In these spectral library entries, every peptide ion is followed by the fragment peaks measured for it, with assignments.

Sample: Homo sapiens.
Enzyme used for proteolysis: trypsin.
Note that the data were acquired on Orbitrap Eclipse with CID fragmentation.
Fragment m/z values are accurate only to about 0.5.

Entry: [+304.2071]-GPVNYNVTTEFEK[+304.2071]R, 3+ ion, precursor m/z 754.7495
ion 304.2: 3
ion 362.2: 7 = b1
ion 442.3: 6
ion 451.5: 3
ion 452.3: 3
ion 453.3: 2
ion 558.4: 6 = b3
ion 607.7: 5 = y2
ion 672.5: 12 = b4
ion 673.8: 3
ion 675.9: 7
ion 695.5: 2
ion 701.0: 3
ion 715.0: 4
ion 719.4: 3
ion 722.9: 4
ion 724.7: 3
ion 726.6: 5
ion 727.6: 3
ion 728.2: 4
ion 732.7: 4
ion 736.7: 11 = y3
ion 737.5: 4 = y3 13C
ion 740.1: 6
ion 740.9: 3
ion 743.1: 5
ion 795.8: 5
ion 802.5: 3
ion 835.6: 4 = b5
ion 842.4: 3
ion 852.9: 7 = y11^2
ion 866.6: 3 = y4-17
ion 883.6: 4 = y4
ion 949.5: 6 = b6
ion 951.1: 23 = y13^2
ion 970.7: 2
ion 979.6: 8
ion 1008.5: 3
ion 1012.6: 4 = y5
ion 1015.8: 9
ion 1017.1: 13
ion 1039.8: 3
ion 1042.9: 15
ion 1044.3: 19 = b13^2
ion 1045.3: 12
ion 1046.1: 6
ion 1048.6: 4 = b7
ion 1051.4: 83
ion 1052.2: 48
ion 1053.3: 83
ion 1054.3: 100
ion 1055.1: 7
ion 1058.4: 3
ion 1065.6: 3
ion 1067.0: 6
ion 1068.3: 4
ion 1069.1: 3
ion 1113.7: 5 = y6
ion 1197.5: 3
ion 1214.8: 9 = y7
ion 1379.8: 4 = b10
ion 1427.8: 6 = y9
ion 1655.9: 6 = b12
ion 1952.0: 2
Match confidence: very high

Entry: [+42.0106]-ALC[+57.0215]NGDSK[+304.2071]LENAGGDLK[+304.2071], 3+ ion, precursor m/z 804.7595
ion 387.3: 10 = b3
ion 388.3: 11
ion 451.4: 100 = y1
ion 452.1: 8
ion 489.9: 13 = y7^2
ion 502.4: 9
ion 558.3: 10 = b5
ion 560.2: 12
ion 564.4: 64 = y2
ion 587.9: 32 = b8-18^2
ion 588.5: 8
ion 596.9: 13 = b8^2
ion 610.9: 8 = y9^2
ion 644.6: 13 = b9-18^2
ion 653.3: 31 = b9^2
ion 657.3: 8
ion 661.6: 19
ion 671.3: 11
ion 676.1: 14 = y14^3
ion 679.6: 28 = y3
ion 709.4: 11
ion 718.1: 24 = b10^2
ion 729.5: 21 = y15^3
ion 736.5: 46 = y4
ion 745.5: 8
ion 753.7: 14
ion 760.3: 15 = b7
ion 761.4: 15
ion 766.3: 13
ion 767.1: 53 = y16^3
ion 775.0: 19 = b11^2
ion 775.7: 8
ion 782.4: 9
ion 788.5: 7
ion 792.6: 12
ion 793.5: 99 = y5
ion 794.4: 12 = y5 13C
ion 810.5: 15 = b12^2
ion 827.0: 11 = y10^2
ion 830.5: 10
ion 839.1: 17 = b13^2
ion 861.7: 8 = y11-18^2
ion 864.6: 24 = y6
ion 867.6: 11 = b14^2
ion 868.5: 14
ion 870.6: 17 = y11^2
ion 916.3: 30
ion 925.0: 43 = b15^2
ion 925.7: 9
ion 947.7: 11
ion 956.6: 21 = y13^2
ion 967.3: 8
ion 972.8: 18
ion 978.6: 51 = y7
ion 981.6: 50 = b16^2
ion 1004.9: 7 = y14-18^2
ion 1006.7: 18
ion 1013.6: 12 = y14^2
ion 1107.6: 23 = y8
ion 1192.7: 25 = b8
ion 1220.8: 15 = y9
ion 1305.8: 17 = b9
ion 1434.8: 27 = b10
ion 1435.7: 7 = b10 13C
Match confidence: very high

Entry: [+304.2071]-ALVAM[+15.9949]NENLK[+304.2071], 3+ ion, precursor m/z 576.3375
ion 244.2: 4
ion 376.4: 4 = b1
ion 380.3: 5
ion 386.8: 6
ion 388.4: 6
ion 403.8: 9 = b5^2
ion 418.3: 4
ion 448.1: 5
ion 450.5: 5
ion 451.3: 83 = y1
ion 452.4: 10 = y1 13C
ion 459.6: 5
ion 460.9: 17 = b6^2
ion 462.2: 6
ion 463.3: 28
ion 468.1: 5
ion 489.4: 13 = b2
ion 491.1: 4
ion 493.2: 5
ion 501.3: 7
ion 511.0: 4
ion 517.0: 6
ion 518.1: 15
ion 525.3: 44 = b7^2
ion 526.2: 10
ion 531.4: 5
ion 534.8: 4 = y6^2
ion 544.4: 8
ion 548.5: 44
ion 549.3: 4
ion 552.4: 6
ion 553.2: 4
ion 555.4: 4
ion 558.5: 10
ion 559.6: 5
ion 561.4: 10 = y7-18^2
ion 562.4: 4
ion 564.7: 54 = y2
ion 565.6: 7 = y2 13C
ion 567.3: 8
ion 567.9: 4
ion 588.5: 16 = b3
ion 616.5: 4
ion 621.4: 4
ion 630.4: 12
ion 632.1: 6
ion 638.3: 6
ion 638.9: 100 = b9^2
ion 659.5: 21 = b4
ion 661.5: 9 = y3-17
ion 678.5: 22 = y3
ion 679.5: 4 = y3 13C
ion 700.3: 7
ion 734.5: 4
ion 772.5: 10
ion 783.9: 18
ion 785.1: 9
ion 786.9: 7
ion 792.5: 6
ion 806.5: 14 = b5
ion 859.6: 7
ion 950.7: 4
ion 992.8: 5
ion 1019.7: 5
Match confidence: very high

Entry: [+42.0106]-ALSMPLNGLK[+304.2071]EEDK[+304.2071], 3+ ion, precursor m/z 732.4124
ion 296.2: 11 = b3-18
ion 314.1: 2 = b3
ion 418.4: 5
ion 427.2: 9 = b4-18
ion 428.1: 3 = b4-18 13C
ion 445.2: 3 = b4
ion 451.3: 8 = y1
ion 529.1: 3
ion 548.4: 3 = y2-18
ion 565.6: 3
ion 566.4: 15 = y2
ion 567.4: 6 = y2 13C
ion 578.6: 4
ion 584.6: 27 = y10^3
ion 593.1: 3
ion 593.9: 3
ion 628.7: 15
ion 629.4: 8
ion 633.4: 6
ion 653.6: 3
ion 657.3: 9 = y12^3
ion 673.0: 2
ion 677.7: 4
ion 684.0: 6
ion 685.8: 5
ion 686.9: 10
ion 688.8: 4
ion 689.6: 3
ion 695.2: 16 = y3
ion 696.4: 3
ion 709.9: 3
ion 713.9: 5
ion 714.5: 8
ion 717.6: 3
ion 723.8: 4
ion 751.2: 2
ion 771.3: 7
ion 806.8: 3
ion 809.3: 2
ion 815.9: 6
ion 824.5: 8 = y4
ion 825.5: 4 = y4 13C
ion 827.5: 3 = y9^2
ion 832.5: 5
ion 867.8: 13
ion 873.5: 4
ion 876.4: 100 = y10^2
ion 885.6: 3
ion 927.7: 2
ion 934.6: 2
ion 940.5: 3
ion 941.9: 5
ion 985.4: 4
ion 1047.6: 7
ion 1057.7: 3
ion 1161.7: 2
ion 1303.7: 5
ion 1304.7: 7
ion 1305.8: 4
ion 1306.8: 3
ion 1307.8: 4
ion 1308.9: 5
ion 1309.8: 6
ion 1310.8: 4
Match confidence: very high